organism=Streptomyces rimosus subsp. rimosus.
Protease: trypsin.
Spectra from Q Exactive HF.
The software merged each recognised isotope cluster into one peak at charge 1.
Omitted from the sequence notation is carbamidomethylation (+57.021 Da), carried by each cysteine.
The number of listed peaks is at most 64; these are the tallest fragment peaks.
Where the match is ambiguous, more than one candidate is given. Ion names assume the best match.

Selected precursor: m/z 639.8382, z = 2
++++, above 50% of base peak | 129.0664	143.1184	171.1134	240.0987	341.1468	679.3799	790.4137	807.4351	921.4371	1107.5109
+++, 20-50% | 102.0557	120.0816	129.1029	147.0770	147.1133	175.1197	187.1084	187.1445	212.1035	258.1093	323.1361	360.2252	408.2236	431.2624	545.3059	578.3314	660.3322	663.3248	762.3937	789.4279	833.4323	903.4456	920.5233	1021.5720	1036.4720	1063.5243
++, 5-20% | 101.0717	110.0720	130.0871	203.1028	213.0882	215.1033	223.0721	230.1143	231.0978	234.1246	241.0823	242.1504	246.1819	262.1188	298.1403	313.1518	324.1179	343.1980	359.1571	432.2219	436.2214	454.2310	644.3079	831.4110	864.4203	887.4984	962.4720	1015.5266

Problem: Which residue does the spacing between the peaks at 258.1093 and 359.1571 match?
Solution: It works out to 101.0478, which fits threonine (T) (residue mass 101.0477).

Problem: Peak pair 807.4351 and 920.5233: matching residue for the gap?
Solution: Gap: 113.0882 | Match: leucine or isoleucine (L/I) | Residue mass: 113.0841

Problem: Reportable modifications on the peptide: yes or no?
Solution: No, none to report.

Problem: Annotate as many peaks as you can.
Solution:
147.1133 y1 +K
246.1819 y2 +V
360.2252 y3 +N
431.2624 y4 +A
578.3314 y5 +F
679.3799 y6 +T
807.4351 y7 +Q
920.5233 y8 +L
1021.5720 y9 +T
258.1093 b2 +EQ
359.1571 b3 +T
129.1029 y1-H2O
130.0871 y1-NH3
343.1980 y3-NH3
789.4279 y7-H2O
790.4137 y7-NH3
240.0987 b2-H2O
241.0823 b2-NH3
341.1468 b3-H2O
454.2310 b4-H2O
102.0557 a1
230.1143 a2
242.1504 internal LQ
432.2219 internal FANV
101.0717 immonium Q
120.0816 immonium F

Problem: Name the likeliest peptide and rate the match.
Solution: EQTLQTFANVK (prob. 0.99)

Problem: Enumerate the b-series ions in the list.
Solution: b2 and b3.

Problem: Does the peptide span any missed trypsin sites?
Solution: None were missed.